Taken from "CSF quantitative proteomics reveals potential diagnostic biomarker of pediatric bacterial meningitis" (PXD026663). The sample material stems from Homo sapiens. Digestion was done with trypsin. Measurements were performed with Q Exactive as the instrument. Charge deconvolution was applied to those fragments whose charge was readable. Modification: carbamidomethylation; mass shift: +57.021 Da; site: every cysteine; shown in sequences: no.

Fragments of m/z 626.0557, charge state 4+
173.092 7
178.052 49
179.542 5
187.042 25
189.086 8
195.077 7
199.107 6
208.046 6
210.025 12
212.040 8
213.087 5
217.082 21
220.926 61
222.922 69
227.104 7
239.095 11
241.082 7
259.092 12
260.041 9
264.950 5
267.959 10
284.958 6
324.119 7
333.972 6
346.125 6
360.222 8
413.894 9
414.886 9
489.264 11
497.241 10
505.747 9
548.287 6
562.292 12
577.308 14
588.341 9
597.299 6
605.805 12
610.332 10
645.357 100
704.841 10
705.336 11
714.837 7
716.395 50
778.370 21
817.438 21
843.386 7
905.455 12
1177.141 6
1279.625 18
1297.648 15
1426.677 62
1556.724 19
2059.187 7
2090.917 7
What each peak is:
360.222,y3
489.264,y4
588.341,y5
645.357,y6
716.395,y7
817.438,y8
610.332,b5
505.747,b9++
562.292,b10++
605.805,b11++
1297.648,b12
1426.677,b13
778.370,b14++
905.455,b8-H2O
497.241,b9-NH3++
597.299,b11-NH3++
1279.625,b12-H2O
704.841,b13-H2O++
705.336,b13-NH3++
173.092,internal TA
189.086,internal SE-CO
199.107,internal PE-CO
217.082,internal SE
227.104,internal PE
241.082,internal EE-H2O
259.092,internal EE
346.125,internal SEE
Plausible peptides:
1. KKSEHPESSLSSEEETAGVENVK	firm, 99%
Theoretical neutral mass: 2500.1929 Da; Error: +0.3 ppm; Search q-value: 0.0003; Order not shown by the fragments: K1-H5, P6-S9, N21-K23